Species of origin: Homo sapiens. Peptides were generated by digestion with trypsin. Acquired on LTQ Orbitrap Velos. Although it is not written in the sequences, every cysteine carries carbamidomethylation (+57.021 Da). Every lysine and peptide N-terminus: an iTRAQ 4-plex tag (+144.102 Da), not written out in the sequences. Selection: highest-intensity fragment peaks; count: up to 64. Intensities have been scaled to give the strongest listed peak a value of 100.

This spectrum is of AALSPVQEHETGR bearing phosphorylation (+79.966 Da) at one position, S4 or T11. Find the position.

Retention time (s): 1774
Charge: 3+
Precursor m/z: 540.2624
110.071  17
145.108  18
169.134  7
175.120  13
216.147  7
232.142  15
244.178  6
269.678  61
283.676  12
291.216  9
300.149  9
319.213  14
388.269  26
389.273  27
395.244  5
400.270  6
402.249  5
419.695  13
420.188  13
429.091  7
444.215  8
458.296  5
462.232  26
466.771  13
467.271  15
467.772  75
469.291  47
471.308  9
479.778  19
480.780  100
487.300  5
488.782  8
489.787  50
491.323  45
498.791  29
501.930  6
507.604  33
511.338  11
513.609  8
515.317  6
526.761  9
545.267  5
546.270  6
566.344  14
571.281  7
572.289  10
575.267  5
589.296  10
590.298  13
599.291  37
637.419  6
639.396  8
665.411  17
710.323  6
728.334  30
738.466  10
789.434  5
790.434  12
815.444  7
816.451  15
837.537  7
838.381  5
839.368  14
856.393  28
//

S4 is the modified position, so the peptide reads AALS[+79.9663]PVQEHETGR. Take y5 at 599.291, y6 at 728.334 and y7 at 856.393: this evidence fits S4 and not T11.

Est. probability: 99%
Labelled peaks: {"y1": 175.120, "y2": 232.142, "y4": 462.232, "y5": 599.291, "y5(2+)": 300.149, "y6": 728.334, "y7": 856.393, "y9(2+)": 526.761, "b1": 216.147, "b3": 400.270, "y4-H2O": 444.215, "y6-H2O": 710.323, "y7-H2O": 838.381, "y7-NH3": 839.368, "y7-H2O(2+)": 419.695, "y7-NH3(2+)": 420.188, "b4-H3PO4": 469.291, "b5-H3PO4": 566.344, "b6-H3PO4": 665.411, "prec-H3PO4(3+)": 507.604, "imm. H": 110.071, "cleaved tag": 145.108}